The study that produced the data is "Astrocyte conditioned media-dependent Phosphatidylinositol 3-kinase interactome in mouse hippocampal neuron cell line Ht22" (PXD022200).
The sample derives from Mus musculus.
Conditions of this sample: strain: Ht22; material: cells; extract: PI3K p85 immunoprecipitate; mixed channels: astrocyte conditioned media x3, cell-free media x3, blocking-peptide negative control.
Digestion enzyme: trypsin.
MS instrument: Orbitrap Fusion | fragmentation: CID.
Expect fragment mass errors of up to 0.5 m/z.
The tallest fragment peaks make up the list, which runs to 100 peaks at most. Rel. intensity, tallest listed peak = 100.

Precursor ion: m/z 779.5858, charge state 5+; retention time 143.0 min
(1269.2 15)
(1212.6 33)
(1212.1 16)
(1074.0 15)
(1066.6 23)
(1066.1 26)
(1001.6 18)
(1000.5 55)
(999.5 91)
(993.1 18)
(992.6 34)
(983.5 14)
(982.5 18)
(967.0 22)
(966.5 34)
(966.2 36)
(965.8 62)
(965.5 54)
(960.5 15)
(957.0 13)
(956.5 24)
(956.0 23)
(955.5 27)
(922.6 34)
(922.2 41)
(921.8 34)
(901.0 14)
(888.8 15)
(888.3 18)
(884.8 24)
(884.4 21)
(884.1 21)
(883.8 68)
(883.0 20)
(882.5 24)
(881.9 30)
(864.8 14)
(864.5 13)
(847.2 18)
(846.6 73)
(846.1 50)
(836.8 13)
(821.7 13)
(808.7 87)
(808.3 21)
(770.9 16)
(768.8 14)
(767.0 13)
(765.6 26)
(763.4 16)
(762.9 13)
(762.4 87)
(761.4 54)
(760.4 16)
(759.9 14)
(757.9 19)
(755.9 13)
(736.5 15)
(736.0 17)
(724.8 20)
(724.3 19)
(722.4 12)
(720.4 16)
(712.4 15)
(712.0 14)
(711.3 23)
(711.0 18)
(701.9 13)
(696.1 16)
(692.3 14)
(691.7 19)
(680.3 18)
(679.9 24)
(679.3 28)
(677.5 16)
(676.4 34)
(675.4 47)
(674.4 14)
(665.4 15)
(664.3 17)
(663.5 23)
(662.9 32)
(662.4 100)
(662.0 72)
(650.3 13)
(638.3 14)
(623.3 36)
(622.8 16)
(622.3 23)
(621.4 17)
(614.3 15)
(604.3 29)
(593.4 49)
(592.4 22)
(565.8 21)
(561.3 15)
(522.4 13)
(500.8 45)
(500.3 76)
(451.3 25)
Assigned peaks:
mz,ion
500.3,y8++
561.3,y4
675.4,y5
720.4,b4
881.9,y14++
955.5,y15++
992.6,b12++
999.5,y8
1000.5,y8 iso1
1066.1,b13++
1212.1,b15++
Possible peptides:
- (itraq8)-ADN(deam)NFNK(itraq8)EQQNAFYEILNMPNLNEEQR via the M+1 peak | 30%
- (itraq8)-ADNNFNK(itraq8)EQQN(deam)AFYEILNMPNLNEEQR via the M+1 peak | 5%
- (itraq8)-ADN(deam)NFN(deam)K(itraq8)EQQNAFYEILNMPNLNEEQR | 5%
- (itraq8)-ADNN(deam)FN(deam)K(itraq8)EQQNAFYEILNMPNLNEEQR | 5%